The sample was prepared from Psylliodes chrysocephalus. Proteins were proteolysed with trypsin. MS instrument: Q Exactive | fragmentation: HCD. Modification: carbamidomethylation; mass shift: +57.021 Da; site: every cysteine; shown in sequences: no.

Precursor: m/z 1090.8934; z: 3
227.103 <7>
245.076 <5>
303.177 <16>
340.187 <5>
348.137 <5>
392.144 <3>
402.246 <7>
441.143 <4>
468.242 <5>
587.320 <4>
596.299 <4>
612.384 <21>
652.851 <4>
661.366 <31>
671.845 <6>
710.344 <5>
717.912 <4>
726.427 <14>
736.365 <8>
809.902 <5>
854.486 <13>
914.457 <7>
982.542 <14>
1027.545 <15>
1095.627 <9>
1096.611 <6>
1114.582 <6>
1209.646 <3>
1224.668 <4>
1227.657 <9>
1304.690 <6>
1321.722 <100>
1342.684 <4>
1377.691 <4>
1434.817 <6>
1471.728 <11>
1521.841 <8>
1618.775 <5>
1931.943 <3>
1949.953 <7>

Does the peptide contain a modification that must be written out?
No, none.

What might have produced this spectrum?
KLDLDNSGALSIDEFMSLPELQQNPLVQR 99%

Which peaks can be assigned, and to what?
* 1321.722 = y11
* 661.366 = y11(2+)
* 612.384 = y5
* 303.177 = y2
* 1027.545 = b10
* 982.542 = y8
* 726.427 = y6
* 854.486 = y7
* 1471.728 = b14
* 1095.627 = y9
* 1227.657 = b12
* 736.365 = b14(2+)
* 1521.841 = y13
* 1949.953 = b18
* 227.103 = PE internal
* 402.246 = y3
* 914.457 = b9
* 1114.582 = b11
* 1304.690 = y11-17
* 671.845 = b13(2+)
* 1434.817 = y12
* 710.344 = PELQQN internal
* 245.076 = DE internal
* 809.902 = b15(2+)
* 340.187 = b3-17
* 468.242 = PELQ internal
* 1342.684 = b13
* 652.851 = y11-17(2+)
* 717.912 = y12(2+)
* 1224.668 = y10
* 1931.943 = b18-18
* 392.144 = DEF internal
* 1209.646 = b12-18

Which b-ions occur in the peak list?
b9, b10, b11, b12, b13, b14, b15 and b18.